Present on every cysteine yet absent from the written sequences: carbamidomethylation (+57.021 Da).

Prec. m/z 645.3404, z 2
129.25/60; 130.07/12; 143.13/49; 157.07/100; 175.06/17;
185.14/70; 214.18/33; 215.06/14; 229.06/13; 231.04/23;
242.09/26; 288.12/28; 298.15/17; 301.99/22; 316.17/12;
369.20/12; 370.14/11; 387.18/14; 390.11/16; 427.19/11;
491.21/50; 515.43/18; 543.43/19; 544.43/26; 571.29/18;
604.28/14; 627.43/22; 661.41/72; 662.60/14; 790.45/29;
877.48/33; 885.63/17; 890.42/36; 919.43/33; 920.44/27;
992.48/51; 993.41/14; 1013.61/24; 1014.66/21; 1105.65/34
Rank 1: AILDSEGITQSR
Assignment confidence: near certain, 99%
Elemental formula: C53H92N16O21
Monoisotopic mass: 1288.6623 Da
Error: +3.1 ppm
Intensity explained: 49%
Backbone bonds with an ion: 9 of 11
Precursor neutral mass: 1288.666 Da
Ions assigned: 157.07 a2 or y1-H2O; 175.06 y1; 185.14 b2; 298.15 b3; 390.11 y3; 491.21 y4; 544.43 y10-H2O 2+; 604.28 y5; 661.41 y6; 662.60 y6 isotope; 790.45 y7; 877.48 y8; 992.48 y9; 993.41 y9 isotope; 1105.65 y10

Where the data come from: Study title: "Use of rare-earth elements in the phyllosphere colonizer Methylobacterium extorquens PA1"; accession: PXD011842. Source species: Methylorubrum extorquens PA1. Sample details: strain: PA1; material: bacterial cells; setting: in planta (Arabidopsis thaliana phyllosphere). Proteolytic enzyme: trypsin. Note that the data were acquired on Orbitrap Fusion with HCD fragmentation. Expect fragment mass errors of up to 0.5 m/z.